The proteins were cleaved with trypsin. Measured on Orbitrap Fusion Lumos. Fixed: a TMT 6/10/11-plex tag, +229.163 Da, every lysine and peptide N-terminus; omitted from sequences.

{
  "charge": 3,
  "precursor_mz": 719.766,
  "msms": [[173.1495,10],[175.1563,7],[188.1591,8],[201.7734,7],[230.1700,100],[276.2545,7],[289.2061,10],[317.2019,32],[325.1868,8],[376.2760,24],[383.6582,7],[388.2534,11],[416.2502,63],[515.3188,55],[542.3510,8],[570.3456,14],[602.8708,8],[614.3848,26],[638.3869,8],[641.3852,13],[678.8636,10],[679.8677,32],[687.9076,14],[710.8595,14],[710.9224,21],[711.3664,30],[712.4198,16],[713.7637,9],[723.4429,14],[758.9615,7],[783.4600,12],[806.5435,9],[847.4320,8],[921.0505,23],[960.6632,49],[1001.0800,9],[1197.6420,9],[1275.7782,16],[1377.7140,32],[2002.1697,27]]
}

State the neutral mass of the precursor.
2156.276 Da, where the mass equals 3 times (m/z − 1.00728).

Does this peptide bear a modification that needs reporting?
Modifications to report: none.

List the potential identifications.
SPGVAAAVAEDGGLKK, very high, 99%

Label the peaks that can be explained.
cleaved tag = 230.1700; a1 = 289.2061; b1 = 317.2019; PGVA internal = 325.1868; y1 = 376.2760; a4 = 542.3510; b4 = 570.3456; y7(2+) = 602.8708; y8(2+) = 638.3869; b5 = 641.3852; b6 = 712.4198; parent-H2O(3+) = 713.7637; y10(2+) = 723.4429; y11(2+) = 758.9615; b7 = 783.4600; y15(2+) = 921.0505; y5 = 960.6632; b11 = 1197.6420; y8 = 1275.7782

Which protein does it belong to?
DCN1-like protein (DCUN1D5, A0A8C0RJC2), residues 9 to 24.

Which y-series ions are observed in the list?
y1, y5, y7, y8, y10, y11 and y15.

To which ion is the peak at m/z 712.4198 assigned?
The signal at m/z 712.4198 corresponds to b6, namely the first 6 residues (SPGVAA), charge 1+.